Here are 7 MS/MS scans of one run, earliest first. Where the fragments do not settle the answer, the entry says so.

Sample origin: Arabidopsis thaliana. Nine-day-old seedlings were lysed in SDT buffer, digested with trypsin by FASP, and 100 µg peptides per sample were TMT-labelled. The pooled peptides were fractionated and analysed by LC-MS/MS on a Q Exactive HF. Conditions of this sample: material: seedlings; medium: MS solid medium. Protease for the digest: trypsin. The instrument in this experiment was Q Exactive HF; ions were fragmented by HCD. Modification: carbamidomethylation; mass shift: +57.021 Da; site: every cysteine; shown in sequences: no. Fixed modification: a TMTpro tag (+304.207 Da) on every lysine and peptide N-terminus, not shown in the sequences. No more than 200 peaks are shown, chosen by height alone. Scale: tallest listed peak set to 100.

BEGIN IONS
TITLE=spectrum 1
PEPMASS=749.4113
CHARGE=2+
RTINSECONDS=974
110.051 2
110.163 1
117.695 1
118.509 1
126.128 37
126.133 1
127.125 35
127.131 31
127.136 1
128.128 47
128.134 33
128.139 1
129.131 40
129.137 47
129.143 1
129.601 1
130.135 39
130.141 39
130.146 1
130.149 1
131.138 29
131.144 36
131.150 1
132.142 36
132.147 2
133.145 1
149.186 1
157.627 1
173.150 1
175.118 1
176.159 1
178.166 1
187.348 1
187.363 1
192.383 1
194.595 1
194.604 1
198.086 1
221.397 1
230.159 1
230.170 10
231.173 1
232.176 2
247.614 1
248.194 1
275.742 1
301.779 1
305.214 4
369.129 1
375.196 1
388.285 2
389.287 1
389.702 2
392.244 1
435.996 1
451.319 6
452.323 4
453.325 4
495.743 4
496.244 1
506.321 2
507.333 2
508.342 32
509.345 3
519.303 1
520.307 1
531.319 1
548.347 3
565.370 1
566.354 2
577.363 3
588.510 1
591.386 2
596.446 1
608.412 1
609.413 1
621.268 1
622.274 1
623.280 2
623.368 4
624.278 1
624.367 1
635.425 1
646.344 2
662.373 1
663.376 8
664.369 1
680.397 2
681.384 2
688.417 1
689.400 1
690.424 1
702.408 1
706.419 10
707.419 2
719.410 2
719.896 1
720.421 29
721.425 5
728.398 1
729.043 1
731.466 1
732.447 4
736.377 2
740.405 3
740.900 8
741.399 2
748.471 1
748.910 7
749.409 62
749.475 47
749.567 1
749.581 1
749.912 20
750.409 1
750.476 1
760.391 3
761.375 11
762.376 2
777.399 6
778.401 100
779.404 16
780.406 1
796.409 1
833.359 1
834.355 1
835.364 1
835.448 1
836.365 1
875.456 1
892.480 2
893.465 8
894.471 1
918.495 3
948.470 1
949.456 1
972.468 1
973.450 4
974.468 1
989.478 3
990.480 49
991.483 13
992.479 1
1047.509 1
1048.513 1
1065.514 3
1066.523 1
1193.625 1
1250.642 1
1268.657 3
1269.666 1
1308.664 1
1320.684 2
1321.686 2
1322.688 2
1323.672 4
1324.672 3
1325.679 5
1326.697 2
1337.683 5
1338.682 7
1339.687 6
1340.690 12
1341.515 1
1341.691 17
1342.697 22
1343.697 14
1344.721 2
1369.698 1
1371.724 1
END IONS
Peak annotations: y1 +K (451.319) | y2 +G (508.342) | y3 +N[+0.9840] (623.368) | y4 +P (720.421) | y5 +D (835.448) | b1 +S (392.244) | b2 +R (548.347) | b3 +D (663.376) | b4 +D (778.401) | b4²⁺ (389.702) | b5 +P (875.456) | b6 +N[+0.9840] (990.480) | b6²⁺ (495.743) | b7 +G (1047.509) | y4-H2O (702.408) | b2-NH3 (531.319) | b3-NH3 (646.344) | b4-H2O (760.391) | b4-NH3 (761.375) | b6-H2O (972.468) | b6-NH3 (973.450) | a4 (750.409) | p-H2O²⁺ (740.405) | p-NH3²⁺ (740.900) | p²⁺ (749.409) | intact tag (305.214) | reporter (126.128) | reporter (126.133) | reporter (127.125) | reporter (127.131) | reporter (127.136) | reporter (128.128) | reporter (128.134) | reporter (128.139) | reporter (129.131) | reporter (129.137) | reporter (129.143) | reporter (130.135) | reporter (130.141) | reporter (130.146) | reporter (131.138) | reporter (131.144) | reporter (131.150) | reporter (132.142) | reporter (132.147) | reporter (133.145) | b6²⁺ iso1 (496.244) | y2 iso1 (509.345) | y3 iso1 (624.367) | y4 iso1 (721.425) | p-NH3²⁺ iso1 (741.399) | b4-NH3 iso1 (762.376) | b4 iso1 (779.404) | b4 iso2 (780.406) | b6 iso1 (991.483) | b6 iso2 (992.479) | b7 iso1 (1048.513)
Top candidate: SRDDPN[+0.9840]GK
Certainty: 0.99
Modified residues: deamidation on N6
Explained intensity: 72%
Precursor neutral mass: 1496.808 Da

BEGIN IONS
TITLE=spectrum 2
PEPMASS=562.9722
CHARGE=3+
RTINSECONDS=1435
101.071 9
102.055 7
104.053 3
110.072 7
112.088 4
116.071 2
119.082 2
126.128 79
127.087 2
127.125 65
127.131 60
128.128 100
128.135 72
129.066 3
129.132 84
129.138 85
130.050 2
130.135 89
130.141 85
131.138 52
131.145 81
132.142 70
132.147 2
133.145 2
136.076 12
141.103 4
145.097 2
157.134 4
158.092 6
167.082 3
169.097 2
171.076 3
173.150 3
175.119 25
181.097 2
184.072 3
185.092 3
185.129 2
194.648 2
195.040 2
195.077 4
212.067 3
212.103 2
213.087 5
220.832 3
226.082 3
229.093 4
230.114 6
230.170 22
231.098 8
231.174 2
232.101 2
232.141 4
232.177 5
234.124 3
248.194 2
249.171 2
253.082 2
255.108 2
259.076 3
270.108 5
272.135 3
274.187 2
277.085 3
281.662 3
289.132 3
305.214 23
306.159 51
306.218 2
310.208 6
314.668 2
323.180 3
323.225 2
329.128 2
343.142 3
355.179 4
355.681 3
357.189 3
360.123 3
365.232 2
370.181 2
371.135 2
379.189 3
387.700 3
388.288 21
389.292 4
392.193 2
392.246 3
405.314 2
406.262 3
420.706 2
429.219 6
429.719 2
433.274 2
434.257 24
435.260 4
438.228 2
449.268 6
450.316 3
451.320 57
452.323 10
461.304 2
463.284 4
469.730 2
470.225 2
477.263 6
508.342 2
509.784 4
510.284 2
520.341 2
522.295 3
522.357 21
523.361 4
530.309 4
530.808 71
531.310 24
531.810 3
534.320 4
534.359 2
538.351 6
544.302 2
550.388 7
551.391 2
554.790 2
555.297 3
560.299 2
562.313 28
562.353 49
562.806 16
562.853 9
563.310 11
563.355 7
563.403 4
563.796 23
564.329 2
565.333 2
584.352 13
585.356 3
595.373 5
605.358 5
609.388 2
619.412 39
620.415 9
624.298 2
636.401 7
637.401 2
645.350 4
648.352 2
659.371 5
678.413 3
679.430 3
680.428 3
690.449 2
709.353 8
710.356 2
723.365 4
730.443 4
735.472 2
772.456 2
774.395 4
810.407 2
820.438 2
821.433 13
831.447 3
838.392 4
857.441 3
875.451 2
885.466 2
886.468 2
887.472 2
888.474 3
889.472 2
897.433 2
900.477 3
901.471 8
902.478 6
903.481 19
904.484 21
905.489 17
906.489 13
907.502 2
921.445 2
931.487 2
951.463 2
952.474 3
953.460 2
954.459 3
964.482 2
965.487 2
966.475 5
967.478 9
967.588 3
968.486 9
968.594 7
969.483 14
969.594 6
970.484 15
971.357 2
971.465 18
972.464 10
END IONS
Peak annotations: y1 +K (451.320) | y2 +A (522.357) | y3 +P (619.412) | y3²⁺ (310.208) | b1 +E (434.257) | b3 +QM[+15.9949] (709.353) | b4 +E (838.392) | y4-NH3 (730.443) | b2-H2O (544.302) | b3-CH4SO (645.350) | b4-CH4SO (774.395) | a1 (406.262) | a2 (534.320) | imm Q (101.071) | imm E (102.055) | imm M (104.053) | intact tag (305.214) | reporter (126.128) | reporter (127.125) | reporter (127.131) | reporter (128.128) | reporter (128.135) | reporter (129.132) | reporter (129.138) | reporter (130.135) | reporter (130.141) | reporter (131.138) | reporter (131.145) | reporter (132.142) | reporter (132.147) | reporter (133.145) | intact tag iso1 (306.218) | b1 iso1 (435.260) | y1 iso1 (452.323) | y2 iso1 (523.361) | y3 iso1 (620.415) | b3 iso1 (710.356)
Top candidate: EQM[+15.9949]ETQPAK at M+1
Certainty: 0.99
Modified residues: oxidation on M3
Explained intensity: 55%
Precursor neutral mass: 1685.895 Da (M+1 peak)

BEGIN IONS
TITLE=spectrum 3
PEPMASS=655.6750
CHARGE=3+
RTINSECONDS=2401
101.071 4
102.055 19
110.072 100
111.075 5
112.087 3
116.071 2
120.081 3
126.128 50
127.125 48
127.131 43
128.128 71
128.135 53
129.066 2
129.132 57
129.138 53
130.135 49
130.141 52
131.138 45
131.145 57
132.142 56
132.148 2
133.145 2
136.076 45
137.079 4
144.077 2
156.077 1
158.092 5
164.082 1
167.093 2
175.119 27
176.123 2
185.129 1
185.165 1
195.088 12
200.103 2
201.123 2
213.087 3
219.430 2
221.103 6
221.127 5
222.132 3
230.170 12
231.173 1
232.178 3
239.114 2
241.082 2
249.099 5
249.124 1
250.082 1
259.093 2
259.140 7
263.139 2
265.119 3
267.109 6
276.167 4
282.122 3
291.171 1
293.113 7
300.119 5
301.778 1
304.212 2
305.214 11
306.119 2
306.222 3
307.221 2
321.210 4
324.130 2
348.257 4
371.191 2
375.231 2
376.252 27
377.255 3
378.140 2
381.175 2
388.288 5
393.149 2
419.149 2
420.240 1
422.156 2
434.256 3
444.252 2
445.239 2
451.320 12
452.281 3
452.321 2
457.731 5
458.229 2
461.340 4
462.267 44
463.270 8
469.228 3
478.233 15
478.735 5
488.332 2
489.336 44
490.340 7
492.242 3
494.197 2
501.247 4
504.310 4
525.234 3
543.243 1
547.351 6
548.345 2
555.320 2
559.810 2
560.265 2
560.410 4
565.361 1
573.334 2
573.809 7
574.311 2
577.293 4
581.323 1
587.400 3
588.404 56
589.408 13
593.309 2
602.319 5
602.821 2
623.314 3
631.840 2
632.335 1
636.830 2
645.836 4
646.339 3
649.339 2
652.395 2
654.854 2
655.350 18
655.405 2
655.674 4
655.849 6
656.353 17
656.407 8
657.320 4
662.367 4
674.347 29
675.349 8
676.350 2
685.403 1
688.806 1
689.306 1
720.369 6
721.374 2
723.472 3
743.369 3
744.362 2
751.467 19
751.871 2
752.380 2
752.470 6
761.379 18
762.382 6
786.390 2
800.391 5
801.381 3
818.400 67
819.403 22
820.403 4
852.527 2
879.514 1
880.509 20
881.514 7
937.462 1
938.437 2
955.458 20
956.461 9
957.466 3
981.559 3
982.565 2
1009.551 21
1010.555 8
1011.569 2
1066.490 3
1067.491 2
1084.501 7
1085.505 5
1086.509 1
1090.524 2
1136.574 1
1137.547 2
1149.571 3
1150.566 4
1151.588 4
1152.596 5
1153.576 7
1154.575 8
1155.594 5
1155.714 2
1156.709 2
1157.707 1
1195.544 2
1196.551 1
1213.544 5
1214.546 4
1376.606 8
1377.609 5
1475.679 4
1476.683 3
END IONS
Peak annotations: y1 +R (175.119) | y2 +T (276.167) | y3 +V (375.231) | y4 +S (462.267) | y5 +D (577.293) | y6 +P (674.347) | y7 +S (761.379) | y8 +G (818.400) | y9 +H (955.458) | y9²⁺ (478.233) | y10 +E (1084.501) | y11 +E (1213.544) | y12 +Y (1376.606) | y12²⁺ (688.806) | y13 +V (1475.679) | b1 +A (376.252) | b2 +I (489.336) | b3 +V (588.404) | b4 +Y (751.467) | b5 +E (880.509) | b6 +E (1009.551) | b7²⁺ +H (573.809) | b8²⁺ +G (602.319) | b9²⁺ +S (645.836) | b11²⁺ +PD (751.871) | y1-NH3 (158.092) | y2-NH3 (259.140) | y4-H2O (444.252) | y4-NH3 (445.239) | y5-NH3 (560.265) | y6-NH3 (657.320) | y7-H2O (743.369) | y8-H2O (800.391) | y9-NH3 (938.437) | y9-H2O²⁺ (469.228) | y10-H2O (1066.490) | y11-H2O (1195.544) | b8-H2O²⁺ (593.309) | b9-H2O²⁺ (636.830) | b12-H2O²⁺ (786.390) | a1 (348.257) | a2 (461.340) | a3 (560.410) | a4 (723.472) | a6 (981.559) | p-H2O³⁺ (649.339) | int. HG-CO (167.093) | int. HG (195.088) | int. VT (201.123) | int. PD (213.087) | int. EH-CO (239.114) | int. EE-H2O (241.082) | int. EH-H2O (249.099) | int. EE (259.093) | int. VY (263.139) | int. YE-CO (265.119) | int. EH (267.109) | int. HGS (282.122) | int. YE (293.113) | int. SPD (300.119) | int. EHG-H2O (306.119) | int. EHG (324.130) | int. YEE (422.156) | imm E (102.055) | imm H (110.072) | imm R-NH3 (112.087) | imm Y (136.076) | intact tag (305.214) | reporter (126.128) | reporter (127.125) | reporter (127.131) | reporter (128.128) | reporter (128.135) | reporter (129.132) | reporter (129.138) | reporter (130.135) | reporter (130.141) | reporter (131.138) | reporter (131.145) | reporter (132.142) | reporter (132.148) | reporter (133.145) | imm H iso1 (111.075) | imm Y iso1 (137.079) | y1 iso1 (176.123) | b1 iso1 (377.255) | y4 iso1 (463.270) | y9²⁺ iso1 (478.735) | b2 iso1 (490.340) | b7²⁺ iso1 (574.311) | b3 iso1 (589.408) | b8²⁺ iso1 (602.821) | b9²⁺ iso1 (646.339) | y6 iso1 (675.349) | y6 iso2 (676.350) | y12²⁺ iso1 (689.306) | b4 iso1 (752.470) | y7 iso1 (762.382) | y8 iso1 (819.403) | y8 iso2 (820.403) | b5 iso1 (881.514) | y9 iso1 (956.461) | y9 iso2 (957.466) | a6 iso1 (982.565) | b6 iso1 (1010.555) | y10-H2O iso1 (1067.491) | y10 iso1 (1085.505) | y10 iso2 (1086.509) | y11-H2O iso1 (1196.551) | y11 iso1 (1214.546) | y12 iso1 (1377.609) | y13 iso1 (1476.683)
Top candidate: AIVYEEHGSPDSVTR at M+1
Certainty: 0.99
Modified residues: only the fixed ones
Explained intensity: 84%
Precursor neutral mass: 1964.003 Da (M+1 peak)

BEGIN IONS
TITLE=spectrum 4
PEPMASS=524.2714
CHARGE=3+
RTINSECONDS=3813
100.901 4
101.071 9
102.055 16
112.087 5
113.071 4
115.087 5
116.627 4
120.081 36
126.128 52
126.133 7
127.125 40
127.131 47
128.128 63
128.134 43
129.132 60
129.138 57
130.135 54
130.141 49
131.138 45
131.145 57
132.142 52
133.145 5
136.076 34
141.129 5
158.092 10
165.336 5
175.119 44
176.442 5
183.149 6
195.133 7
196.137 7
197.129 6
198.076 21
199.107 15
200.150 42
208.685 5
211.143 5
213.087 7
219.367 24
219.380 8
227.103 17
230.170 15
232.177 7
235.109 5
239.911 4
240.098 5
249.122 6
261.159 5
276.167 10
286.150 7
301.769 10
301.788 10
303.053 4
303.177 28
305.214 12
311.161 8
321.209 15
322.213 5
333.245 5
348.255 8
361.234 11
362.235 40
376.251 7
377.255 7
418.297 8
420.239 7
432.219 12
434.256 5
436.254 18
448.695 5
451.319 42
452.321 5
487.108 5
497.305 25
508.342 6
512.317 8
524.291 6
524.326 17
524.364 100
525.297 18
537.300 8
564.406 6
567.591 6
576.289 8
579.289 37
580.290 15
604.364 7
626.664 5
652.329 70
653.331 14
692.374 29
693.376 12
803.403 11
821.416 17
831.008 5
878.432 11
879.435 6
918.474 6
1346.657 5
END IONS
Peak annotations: y1 +R (175.119) | y2 +Q (303.177) | y3 +E (432.219) | y4 +F (579.289) | y5 +I (692.374) | y6 +E (821.416) | y7 +P (918.474) | b1 +M (436.254) | b2 +T (537.300) | b3 +D (652.329) | b5 +PE (878.432) | y1-NH3 (158.092) | y2-NH3 (286.150) | y6-H2O (803.403) | imm Q (101.071) | imm E (102.055) | imm R-NH3 (112.087) | imm F (120.081) | intact tag (305.214) | reporter (126.128) | reporter (126.133) | reporter (127.125) | reporter (127.131) | reporter (128.128) | reporter (128.134) | reporter (129.132) | reporter (129.138) | reporter (130.135) | reporter (130.141) | reporter (131.138) | reporter (131.145) | reporter (132.142) | reporter (133.145) | y4 iso1 (580.290) | b3 iso1 (653.331) | y5 iso1 (693.376) | b5 iso1 (879.435)
Top candidate: MTDPEIFEQR at M+1
Certainty: 0.99
Modified residues: only the fixed ones
Explained intensity: 60%
Precursor neutral mass: 1569.792 Da (M+1 peak)

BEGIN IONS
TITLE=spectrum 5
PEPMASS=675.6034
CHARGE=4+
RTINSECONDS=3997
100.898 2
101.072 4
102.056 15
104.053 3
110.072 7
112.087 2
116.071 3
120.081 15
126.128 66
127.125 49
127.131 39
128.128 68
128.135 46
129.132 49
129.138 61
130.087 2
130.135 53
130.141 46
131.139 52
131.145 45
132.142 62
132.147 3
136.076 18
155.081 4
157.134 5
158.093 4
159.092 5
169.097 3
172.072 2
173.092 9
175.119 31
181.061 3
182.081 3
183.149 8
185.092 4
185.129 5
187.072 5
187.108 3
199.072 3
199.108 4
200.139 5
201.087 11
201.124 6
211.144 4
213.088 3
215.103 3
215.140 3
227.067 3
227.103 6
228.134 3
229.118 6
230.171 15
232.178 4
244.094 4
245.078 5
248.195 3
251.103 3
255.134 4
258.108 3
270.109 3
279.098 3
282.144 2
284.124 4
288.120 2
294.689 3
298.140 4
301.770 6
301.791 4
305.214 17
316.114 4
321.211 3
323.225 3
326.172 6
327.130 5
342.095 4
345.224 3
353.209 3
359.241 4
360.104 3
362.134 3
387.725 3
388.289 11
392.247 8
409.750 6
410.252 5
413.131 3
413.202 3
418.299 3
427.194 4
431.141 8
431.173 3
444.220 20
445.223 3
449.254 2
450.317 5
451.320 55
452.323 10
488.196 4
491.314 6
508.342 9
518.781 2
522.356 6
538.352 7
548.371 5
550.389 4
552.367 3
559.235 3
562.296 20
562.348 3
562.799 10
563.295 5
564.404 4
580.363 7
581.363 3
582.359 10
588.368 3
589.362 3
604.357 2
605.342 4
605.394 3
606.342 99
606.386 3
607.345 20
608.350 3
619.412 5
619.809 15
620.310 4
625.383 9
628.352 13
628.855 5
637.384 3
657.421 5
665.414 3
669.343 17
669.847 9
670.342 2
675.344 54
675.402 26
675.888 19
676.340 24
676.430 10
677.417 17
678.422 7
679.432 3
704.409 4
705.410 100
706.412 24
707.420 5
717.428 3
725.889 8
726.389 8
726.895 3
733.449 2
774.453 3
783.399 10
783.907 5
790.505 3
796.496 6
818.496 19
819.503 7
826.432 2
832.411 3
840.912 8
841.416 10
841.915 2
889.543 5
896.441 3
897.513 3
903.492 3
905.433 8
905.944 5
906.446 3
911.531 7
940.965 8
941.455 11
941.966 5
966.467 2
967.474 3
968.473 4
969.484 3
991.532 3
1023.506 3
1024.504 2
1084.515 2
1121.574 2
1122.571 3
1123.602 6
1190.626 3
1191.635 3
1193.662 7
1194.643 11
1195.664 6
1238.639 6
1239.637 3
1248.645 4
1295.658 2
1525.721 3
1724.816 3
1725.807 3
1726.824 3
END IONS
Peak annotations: y1 +R (175.119) | y4 +PGD (444.220) | y6²⁺ +CK (518.781) | y7²⁺ +S (562.296) | y8²⁺ +D (619.809) | y9²⁺ +V (669.343) | y10²⁺ +L (725.889) | y11²⁺ +D (783.399) | y12²⁺ +D (840.912) | y13²⁺ +E (905.433) | b1 +S (392.247) | b2 +V (491.314) | b3 +D (606.342) | b4 +V (705.410) | b5 +I (818.496) | y1-NH3 (158.093) | y4-NH3 (427.194) | a4 (677.417) | a5 (790.505) | int. PG (155.081) | int. IA-CO (157.134) | int. AE-CO (173.092) | int. IA (185.129) | int. VD-CO (187.108) | int. AE (201.087) | int. DL-CO (201.124) | int. VD (215.103) | int. ED-H2O (227.067) | int. DL (229.118) | int. ED (245.078) | int. PGD (270.109) | int. AED (316.114) | int. EDD-H2O (342.095) | int. EDD (360.104) | int. AEDD (431.141) | imm E (102.056) | imm R-NH3 (112.087) | intact tag (305.214) | reporter (126.128) | reporter (127.125) | reporter (127.131) | reporter (128.128) | reporter (128.135) | reporter (129.132) | reporter (129.138) | reporter (130.135) | reporter (130.141) | reporter (131.139) | reporter (131.145) | reporter (132.142) | reporter (132.147) | y4 iso1 (445.223) | y7²⁺ iso1 (562.799) | y7²⁺ iso2 (563.295) | b3 iso1 (607.345) | b3 iso2 (608.350) | y8²⁺ iso1 (620.310) | y9²⁺ iso1 (669.847) | y9²⁺ iso2 (670.342) | a4 iso1 (678.422) | b4 iso1 (706.412) | b4 iso2 (707.420) | y10²⁺ iso1 (726.389) | y10²⁺ iso2 (726.895) | y11²⁺ iso1 (783.907) | b5 iso1 (819.503) | y12²⁺ iso1 (841.416) | y12²⁺ iso2 (841.915)
Top candidate: SVDVIAEDDLVDSCKPGDR at M+1
Certainty: 0.99
Modified residues: only the fixed ones
Explained intensity: 63%
Precursor neutral mass: 2698.384 Da (M+1 peak)

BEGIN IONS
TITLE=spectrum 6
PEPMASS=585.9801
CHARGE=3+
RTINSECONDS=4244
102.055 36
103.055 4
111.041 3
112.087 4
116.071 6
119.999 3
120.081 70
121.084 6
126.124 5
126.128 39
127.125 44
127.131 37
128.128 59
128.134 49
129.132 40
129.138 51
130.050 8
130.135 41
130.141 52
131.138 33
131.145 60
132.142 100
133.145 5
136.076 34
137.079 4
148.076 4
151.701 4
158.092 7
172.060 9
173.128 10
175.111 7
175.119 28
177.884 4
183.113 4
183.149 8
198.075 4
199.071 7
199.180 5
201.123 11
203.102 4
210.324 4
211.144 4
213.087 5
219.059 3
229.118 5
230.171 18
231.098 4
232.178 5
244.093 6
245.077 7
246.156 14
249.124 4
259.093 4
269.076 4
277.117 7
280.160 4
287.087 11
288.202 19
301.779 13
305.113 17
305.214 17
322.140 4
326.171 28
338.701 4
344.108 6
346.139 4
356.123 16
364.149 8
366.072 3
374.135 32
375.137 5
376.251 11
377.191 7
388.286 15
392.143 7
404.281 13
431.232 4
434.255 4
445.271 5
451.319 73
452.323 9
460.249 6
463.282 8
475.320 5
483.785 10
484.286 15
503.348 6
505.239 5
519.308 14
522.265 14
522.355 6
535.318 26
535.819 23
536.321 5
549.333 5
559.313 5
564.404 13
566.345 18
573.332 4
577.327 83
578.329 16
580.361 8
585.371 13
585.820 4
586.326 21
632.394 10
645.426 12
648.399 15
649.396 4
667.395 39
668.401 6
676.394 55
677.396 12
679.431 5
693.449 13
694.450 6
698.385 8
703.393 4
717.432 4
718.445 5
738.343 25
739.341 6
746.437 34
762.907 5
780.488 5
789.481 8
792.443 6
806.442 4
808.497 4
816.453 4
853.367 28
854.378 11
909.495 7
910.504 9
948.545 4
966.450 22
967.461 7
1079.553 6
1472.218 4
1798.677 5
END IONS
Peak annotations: y1 +R (175.119) | y2 +A (246.156) | y4 +FE (522.265) | y6 +SE (738.343) | y7 +D (853.367) | y8 +L (966.450) | b1 +A (376.251) | b2 +S (463.282) | b3 +N (577.327) | b4 +V (676.394) | b5 +L (789.481) | y1-NH3 (158.092) | y4-NH3 (505.239) | b2-H2O (445.271) | b3-H2O (559.313) | a3 (549.333) | a4 (648.399) | int. SEF-H2O (346.139) | int. SEF (364.149) | imm E (102.055) | imm R-NH3 (112.087) | imm F (120.081) | intact tag (305.214) | reporter (126.124) | reporter (126.128) | reporter (127.125) | reporter (127.131) | reporter (128.128) | reporter (128.134) | reporter (129.132) | reporter (129.138) | reporter (130.135) | reporter (130.141) | reporter (131.138) | reporter (131.145) | reporter (132.142) | reporter (133.145) | imm F iso1 (121.084) | b3 iso1 (578.329) | b4 iso1 (677.396) | y6 iso1 (739.341) | y8 iso1 (967.461)
Top candidate: ASNVLLDSEFEAR at M+1
Certainty: 0.99
Modified residues: only the fixed ones
Explained intensity: 55%
Precursor neutral mass: 1754.918 Da (M+1 peak)

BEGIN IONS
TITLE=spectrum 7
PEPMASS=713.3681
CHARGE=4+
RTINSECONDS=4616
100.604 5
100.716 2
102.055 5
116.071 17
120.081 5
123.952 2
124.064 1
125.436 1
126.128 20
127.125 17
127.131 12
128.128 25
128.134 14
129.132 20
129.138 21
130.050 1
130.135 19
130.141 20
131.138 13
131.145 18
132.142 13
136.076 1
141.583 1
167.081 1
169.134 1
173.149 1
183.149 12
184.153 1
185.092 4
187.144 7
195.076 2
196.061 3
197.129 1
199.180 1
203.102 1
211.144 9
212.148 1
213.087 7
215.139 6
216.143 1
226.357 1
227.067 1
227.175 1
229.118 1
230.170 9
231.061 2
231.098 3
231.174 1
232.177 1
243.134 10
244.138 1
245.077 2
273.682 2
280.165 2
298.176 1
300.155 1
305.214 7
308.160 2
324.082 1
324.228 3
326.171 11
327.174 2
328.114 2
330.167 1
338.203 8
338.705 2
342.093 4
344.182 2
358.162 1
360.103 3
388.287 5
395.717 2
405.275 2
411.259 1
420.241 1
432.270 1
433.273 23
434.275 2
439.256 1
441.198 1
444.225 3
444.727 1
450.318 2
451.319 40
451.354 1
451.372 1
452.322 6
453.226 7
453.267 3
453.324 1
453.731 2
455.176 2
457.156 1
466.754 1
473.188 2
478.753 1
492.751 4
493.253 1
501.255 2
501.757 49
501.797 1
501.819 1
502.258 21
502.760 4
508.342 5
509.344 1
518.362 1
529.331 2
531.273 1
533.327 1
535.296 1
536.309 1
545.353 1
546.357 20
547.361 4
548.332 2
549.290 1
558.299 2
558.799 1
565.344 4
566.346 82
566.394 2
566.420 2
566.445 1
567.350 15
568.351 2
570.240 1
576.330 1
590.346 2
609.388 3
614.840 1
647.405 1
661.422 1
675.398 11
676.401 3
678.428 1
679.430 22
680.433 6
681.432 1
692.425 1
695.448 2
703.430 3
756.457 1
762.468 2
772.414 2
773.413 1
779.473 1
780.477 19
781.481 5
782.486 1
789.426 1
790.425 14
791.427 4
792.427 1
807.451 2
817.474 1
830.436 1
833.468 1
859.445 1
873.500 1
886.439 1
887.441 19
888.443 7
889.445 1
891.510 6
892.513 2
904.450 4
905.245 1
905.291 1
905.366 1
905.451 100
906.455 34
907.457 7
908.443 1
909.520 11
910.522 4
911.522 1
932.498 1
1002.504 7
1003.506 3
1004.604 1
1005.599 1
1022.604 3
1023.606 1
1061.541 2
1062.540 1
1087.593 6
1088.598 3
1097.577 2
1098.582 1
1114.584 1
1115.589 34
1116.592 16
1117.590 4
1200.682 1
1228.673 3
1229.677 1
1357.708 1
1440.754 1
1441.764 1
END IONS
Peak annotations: y1 +K (451.319) | y2 +G (508.342) | y3 +T (609.388) | y4 +F (756.457) | b1 +D (420.241) | b2 +L (533.327) | b3 +G (590.346) | b4 +I (703.430) | b5 +N (817.474) | b6 +D (932.498) | b7 +E (1061.541) | y14-NH3²⁺ (886.439) | imm E (102.055) | imm F (120.081) | intact tag (305.214) | reporter (126.128) | reporter (127.125) | reporter (127.131) | reporter (128.128) | reporter (128.134) | reporter (129.132) | reporter (129.138) | reporter (130.135) | reporter (130.141) | reporter (131.138) | reporter (131.145) | reporter (132.142) | y1 iso1 (452.322) | y1 iso2 (453.324) | y2 iso1 (509.344) | b7 iso1 (1062.540)
Top candidate: DLGINDEVM[+15.9949]LLSDGN[+0.9840]GEFTGK at M+1
Certainty: 0.55
Next best: DLGINDEVM[+15.9949]LLSDGNGEFTGK at M+2 0.15; none of these 0.30
Precursor neutral mass: 2849.443 Da (M+1 peak)